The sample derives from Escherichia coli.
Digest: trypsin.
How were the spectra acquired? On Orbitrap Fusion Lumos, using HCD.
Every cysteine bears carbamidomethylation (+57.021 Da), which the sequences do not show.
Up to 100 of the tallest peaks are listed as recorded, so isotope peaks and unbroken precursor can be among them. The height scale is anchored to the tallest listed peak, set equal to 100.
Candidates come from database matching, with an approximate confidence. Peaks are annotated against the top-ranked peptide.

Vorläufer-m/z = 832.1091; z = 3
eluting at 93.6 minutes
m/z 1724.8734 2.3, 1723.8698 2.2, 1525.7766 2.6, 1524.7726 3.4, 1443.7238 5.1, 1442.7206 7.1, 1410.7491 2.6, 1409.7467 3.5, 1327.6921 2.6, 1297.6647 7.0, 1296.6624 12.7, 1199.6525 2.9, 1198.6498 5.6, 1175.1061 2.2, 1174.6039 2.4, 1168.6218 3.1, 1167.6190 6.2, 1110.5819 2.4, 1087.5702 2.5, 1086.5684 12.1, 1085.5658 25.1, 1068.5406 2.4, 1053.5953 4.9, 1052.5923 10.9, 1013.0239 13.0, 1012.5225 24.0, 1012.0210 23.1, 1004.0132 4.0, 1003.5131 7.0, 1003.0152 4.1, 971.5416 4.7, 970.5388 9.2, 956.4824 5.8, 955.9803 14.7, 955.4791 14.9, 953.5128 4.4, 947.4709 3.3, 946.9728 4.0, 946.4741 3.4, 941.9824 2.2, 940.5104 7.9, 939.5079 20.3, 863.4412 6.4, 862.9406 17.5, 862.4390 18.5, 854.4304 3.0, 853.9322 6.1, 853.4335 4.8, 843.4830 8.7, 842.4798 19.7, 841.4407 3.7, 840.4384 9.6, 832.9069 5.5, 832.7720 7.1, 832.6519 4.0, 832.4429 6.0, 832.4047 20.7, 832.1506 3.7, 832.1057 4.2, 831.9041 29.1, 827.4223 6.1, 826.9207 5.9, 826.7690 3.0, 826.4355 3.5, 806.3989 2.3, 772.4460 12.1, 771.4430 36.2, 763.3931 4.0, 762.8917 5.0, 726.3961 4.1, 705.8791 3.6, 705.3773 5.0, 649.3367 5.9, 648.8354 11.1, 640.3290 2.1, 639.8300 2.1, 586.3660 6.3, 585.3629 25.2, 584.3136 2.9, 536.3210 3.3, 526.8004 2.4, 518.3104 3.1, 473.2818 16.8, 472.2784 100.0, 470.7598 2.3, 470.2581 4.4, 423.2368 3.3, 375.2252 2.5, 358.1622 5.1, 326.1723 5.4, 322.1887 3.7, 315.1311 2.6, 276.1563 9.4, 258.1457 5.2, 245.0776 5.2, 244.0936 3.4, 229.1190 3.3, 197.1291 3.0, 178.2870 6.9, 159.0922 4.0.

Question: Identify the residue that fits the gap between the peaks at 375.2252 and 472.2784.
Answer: That is a gap of 97.0532, so it matches proline (P) (residue mass 97.0528).

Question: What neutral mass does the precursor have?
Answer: Mass (neutral) 2493.305 Da, computed as (m/z − 1.00728) × 3.

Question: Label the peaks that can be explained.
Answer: y2 (276.1563); y3 (375.2252); y4 (472.2784); y5 (585.3629); y6 (771.4430); y7 (842.4798); y8 (970.5388); y9 (1085.5658); y10 (1198.6498); y11 (1327.6921); y12 (1442.7206); b3 (322.1887); b4 (423.2368); b5 (536.3210); b6 (726.3961); b7 (840.4384); b8 (939.5079); b8++ (470.2581); b9 (1052.5923); b9++ (526.8004); b10 (1167.6190); b10++ (584.3136); b11 (1296.6624); b11++ (648.8354); b12 (1409.7467); b12++ (705.3773); b13 (1524.7726); b13++ (762.8917); b14++ (826.9207); b15 (1723.8698); b15++ (862.4390); b16++ (955.4791); b17++ (1012.0210); b20++ (1174.6039); y2-H2O (258.1457); y8-NH3 (953.5128); y9-NH3 (1068.5406); b5-H2O (518.3104); b11-H2O++ (639.8300); b15-H2O++ (853.4335); b15-NH3++ (853.9322); b16-H2O++ (946.4741); b17-H2O++ (1003.0152); b17-NH3++ (1003.5131); parent-NH3+++ (826.4355); parent+++ (832.1057); int. PV (197.1291); int. LD (229.1190); int. DQ (244.0936); int. DE (245.0776); int. DQA (315.1311); int. PVE (326.1723); int. LDE (358.1622); imm. W (159.0922); b8++ iso1 (470.7598); y4 iso1 (473.2818); y5 iso1 (586.3660); b11-H2O++ iso1 (640.3290); b11++ iso1 (649.3367); b12++ iso1 (705.8791); b13++ iso1 (763.3931); y6 iso1 (772.4460); parent-NH3+++ iso1 (826.7690); b14++ iso1 (827.4223); parent+++ iso1 (832.4429); parent+++ iso2 (832.7720); b7 iso1 (841.4407); y7 iso1 (843.4830); b15-NH3++ iso1 (854.4304); b15++ iso1 (862.9406); b15++ iso2 (863.4412); b8 iso1 (940.5104); b16-H2O++ iso1 (946.9728); b16-H2O++ iso2 (947.4709); b16++ iso1 (955.9803); b16++ iso2 (956.4824); y8 iso1 (971.5416); b17-NH3++ iso1 (1004.0132); b17++ iso1 (1012.5225); b17++ iso2 (1013.0239); b9 iso1 (1053.5953); y9 iso1 (1086.5684); y9 iso2 (1087.5702); b10 iso1 (1168.6218); b20++ iso1 (1175.1061); y10 iso1 (1199.6525); b11 iso1 (1297.6647); b12 iso1 (1410.7491); y12 iso1 (1443.7238); b13 iso1 (1525.7766); b15 iso1 (1724.8734)

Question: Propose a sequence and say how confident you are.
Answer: AIHTLW[+3.9949]NVLDELDQAWLPVEK - 90%

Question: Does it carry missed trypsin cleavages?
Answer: It has none.

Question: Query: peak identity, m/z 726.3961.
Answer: Peak at m/z 726.3961, assigned b6: the first 6 residues (AIHTLW), charge 1+.

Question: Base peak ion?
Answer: mz=472.2784; ion=y4; description=the last 4 residues (PVEK), charge 1+